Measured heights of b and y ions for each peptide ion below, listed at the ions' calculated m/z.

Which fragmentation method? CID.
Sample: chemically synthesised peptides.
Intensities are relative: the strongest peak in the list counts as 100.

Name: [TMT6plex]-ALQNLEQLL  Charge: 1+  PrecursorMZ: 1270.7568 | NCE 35
(414.291,3) b2
(542.350,10) b3
(656.393,17) b4
(769.477,24) b5
(898.520,48) b6
(1026.578,82) b7
(1139.662,100) b8

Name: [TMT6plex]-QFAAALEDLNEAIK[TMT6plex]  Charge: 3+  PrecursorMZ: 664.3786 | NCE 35
(358.229,3) b1
(376.276,100) y1
(402.245,2) y5^2
(458.787,3) y6^2
(489.360,51) y2
(505.297,4) b2
(516.300,3) y7^2
(560.397,25) y3
(576.334,6) b3
(580.822,4) y8^2
(637.364,3) y9^2
(647.371,9) b4
(672.882,2) y10^2
(689.440,7) y4
(708.401,2) y11^2
(718.409,7) b5
(743.919,3) y12^2
(803.482,10) y5
(817.454,2) y13^2
(831.493,11) b6
(916.567,3) y6
(960.535,6) b7
(1031.593,1) y7
(1075.562,7) b8
(1188.646,6) b9

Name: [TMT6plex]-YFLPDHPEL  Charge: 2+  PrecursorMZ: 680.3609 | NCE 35
(261.145,1) y2
(358.197,46) y3
(393.234,3) b1
(495.256,5) y4
(501.766,34) b6^2
(540.302,7) b2
(550.292,4) b7^2
(614.814,74) b8^2
(653.386,29) b3
(707.336,9) y6
(820.420,2) y7
(865.466,45) b5
(967.488,2) y8
(1002.525,100) b6

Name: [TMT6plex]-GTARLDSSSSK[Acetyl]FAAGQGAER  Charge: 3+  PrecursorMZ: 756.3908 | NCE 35
(287.192,4) b1
(304.162,1) y2
(308.192,12) b4^2
(309.154,1) y6^2
(344.672,3) y7^2
(364.734,3) b5^2
(375.199,4) y3
(380.191,1) y8^2
(388.239,5) b2
(422.248,100) b6^2
(432.220,8) y4
(453.725,1) y9^2
(459.276,7) b3
(465.764,6) b7^2
(509.280,5) b8^2
(538.778,5) y10^2
(552.796,10) b9^2
(560.279,5) y5
(582.294,10) y11^2
(596.312,10) b10^2
(615.378,3) b4
(617.300,34) y6
(625.810,7) y12^2
(669.326,4) y13^2
(681.365,61) b11^2
(688.337,40) y7
(712.842,12) y14^2
(728.462,27) b5
(759.374,3) y8
(770.355,2) y15^2
(790.418,54) b13^2
(825.936,48) b14^2
(826.897,8) y16^2
(843.489,15) b6
(854.447,18) b15^2
(904.948,6) y17^2
(906.443,43) y9
(918.476,26) b16^2
(930.521,2) b7
(940.466,4) y18^2
(946.987,23) b17^2
(982.505,19) b18^2
(990.990,6) y19^2
(1017.553,3) b8
(1047.027,35) b19^2
(1076.548,11) y10
(1104.585,3) b9
(1163.580,8) y11
(1191.617,5) b10
(1250.612,7) y12
(1337.644,6) y13
(1361.722,4) b11
(1424.676,48) y14
(1508.791,2) b12

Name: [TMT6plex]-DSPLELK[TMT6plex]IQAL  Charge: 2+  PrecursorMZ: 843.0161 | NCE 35
(345.197,18) b1
(432.229,12) b2
(529.282,1) b3
(621.379,38) b7^2
(642.366,7) b4
(677.921,28) b8^2
(741.950,100) b9^2
(771.409,22) b5
(777.469,63) b10^2
(801.540,12) y5
(884.493,9) b6
(914.624,18) y6
(1043.666,6) y7
(1156.750,2) y8
(1241.751,3) b7
(1253.803,17) y9
(1340.835,17) y10
(1354.835,2) b8

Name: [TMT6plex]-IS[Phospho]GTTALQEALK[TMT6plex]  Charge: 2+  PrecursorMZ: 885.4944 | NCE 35
(343.254,16) b1
(376.276,38) y1
(489.360,20) y2
(510.253,13) b2
(560.397,37) y3
(567.274,3) b3
(668.322,4) b4
(689.440,26) y4
(714.371,3) y11^2
(769.369,3) b5
(817.498,30) y5
(840.407,7) b6
(930.582,37) y6
(953.491,16) b7
(1001.619,40) y7
(1081.549,11) b8
(1102.667,35) y8
(1203.715,11) y9
(1210.592,15) b9
(1260.736,100) y10
(1281.629,9) b10
(1394.713,20) b11
(1427.734,5) y11

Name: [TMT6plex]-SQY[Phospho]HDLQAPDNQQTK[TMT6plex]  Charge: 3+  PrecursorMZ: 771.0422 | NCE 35
(376.276,15) y1
(413.178,5) b4^2
(424.245,2) y5^2
(445.261,3) b2
(470.692,37) b5^2
(477.323,22) y2
(527.234,26) b6^2
(530.285,59) y7^2
(565.804,18) y8^2
(591.263,100) b7^2
(605.382,25) y3
(626.782,74) b8^2
(629.833,9) y9^2
(675.308,3) b9^2
(686.375,17) y10^2
(688.290,5) b3
(732.822,49) b10^2
(733.441,46) y4
(743.889,21) y11^2
(789.843,5) b11^2
(812.418,37) y12^2
(825.349,8) b4
(847.484,20) y5
(853.872,20) b12^2
(917.902,17) b13^2
(933.933,4) y13^2
(940.376,12) b5
(962.510,6) y6
(968.425,4) b14^2
(997.962,1) y14^2
(1053.460,10) b6
(1059.563,67) y7
(1130.600,13) y8
(1181.519,17) b7
(1252.556,29) b8
(1258.659,2) y9
(1371.743,1) y10
(1464.636,1) b10

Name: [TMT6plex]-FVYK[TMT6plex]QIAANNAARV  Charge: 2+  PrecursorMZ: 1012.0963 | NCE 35
(345.224,2) y3
(377.239,20) b1
(416.262,3) y4
(476.307,18) b2
(514.286,1) y10^2
(530.305,7) y5
(639.370,10) b3
(644.347,13) y6
(654.908,15) b7^2
(690.426,9) b8^2
(692.915,11) y11^2
(715.385,24) y7
(747.448,14) b9^2
(774.446,27) y12^2
(786.422,43) y8
(804.469,35) b10^2
(823.981,34) y13^2
(839.988,23) b11^2
(875.506,28) b12^2
(899.506,23) y9
(953.557,100) b13^2
(996.628,20) b4
(1027.564,25) y10
(1124.687,42) b5
(1237.771,38) b6
(1308.808,29) b7
(1379.845,15) b8
(1384.822,24) y11
(1493.888,10) b9
(1547.885,31) y12
(1607.931,4) b10
(1646.954,18) y13
(1678.968,4) b11
(1750.005,7) b12

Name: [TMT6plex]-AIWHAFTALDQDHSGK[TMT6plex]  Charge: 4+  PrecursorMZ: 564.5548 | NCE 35
(301.207,5) b1
(376.276,6) y1
(386.711,3) y5^2
(414.291,11) b2
(433.297,44) y2
(478.271,2) b6^2
(506.930,6) y12^3
(508.254,14) y7^2
(520.329,89) y3
(528.795,13) b7^2
(579.297,10) b13^3
(600.371,65) b3
(614.643,2) y14^3
(620.856,6) b9^2
(627.314,3) b15^3
(650.838,73) y10^2
(657.388,10) y4
(678.369,29) b10^2
(724.373,100) y11^2
(737.430,13) b4
(742.398,10) b11^2
(759.891,63) y12^2
(772.415,3) y5
(799.912,32) b12^2
(808.467,3) b5
(828.421,2) y13^2
(900.474,3) y6
(1015.501,3) y7

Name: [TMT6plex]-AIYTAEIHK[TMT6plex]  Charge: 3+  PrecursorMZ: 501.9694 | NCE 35
(257.171,88) y2^2
(301.207,2) b1
(313.713,46) y3^2
(376.276,93) y1
(378.234,7) y4^2
(414.291,11) b2
(464.277,2) y6^2
(513.335,100) y2
(545.808,1) y7^2
(564.816,22) b8^2
(577.355,9) b3
(602.350,3) y8^2
(626.419,14) y3
(678.402,17) b4
(749.440,24) b5
(755.461,4) y4
(826.498,2) y5
(878.482,80) b6
(991.566,33) b7

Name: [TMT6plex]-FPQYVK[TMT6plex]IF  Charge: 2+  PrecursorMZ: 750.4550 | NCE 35
(377.239,43) b1
(474.291,1) b2
(562.339,6) y7^2
(602.350,5) b3
(611.373,47) b6^2
(636.428,12) y3
(667.915,46) b7^2
(735.497,9) y4
(765.413,6) b4
(864.482,7) b5
(898.560,10) y5
(1026.619,2) y6
(1123.671,100) y7

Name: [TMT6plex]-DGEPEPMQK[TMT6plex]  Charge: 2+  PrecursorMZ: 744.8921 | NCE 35
(345.197,18) b1
(366.717,2) y4^2
(376.276,13) y1
(402.219,9) b2
(504.334,11) y2
(531.261,82) b3
(628.314,4) b4
(635.375,3) y3
(732.428,64) y4
(757.357,31) b5
(854.409,2) b6
(861.470,2) y5
(958.523,100) y6
(985.450,6) b7
(1087.566,2) y7
(1113.508,10) b8
(1144.587,26) y8

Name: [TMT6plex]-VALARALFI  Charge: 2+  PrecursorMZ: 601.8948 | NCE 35
(279.170,16) y2
(329.239,35) b1
(370.753,35) b5^2
(392.254,6) y3
(400.276,18) b2
(406.271,11) b6^2
(463.292,40) y4
(513.360,28) b3
(536.347,100) b8^2
(584.397,18) b4
(619.393,6) y5
(690.430,20) y6
(740.498,3) b5
(803.514,22) y7
(811.535,2) b6
(874.551,87) y8
(924.619,12) b7
(1071.688,3) b8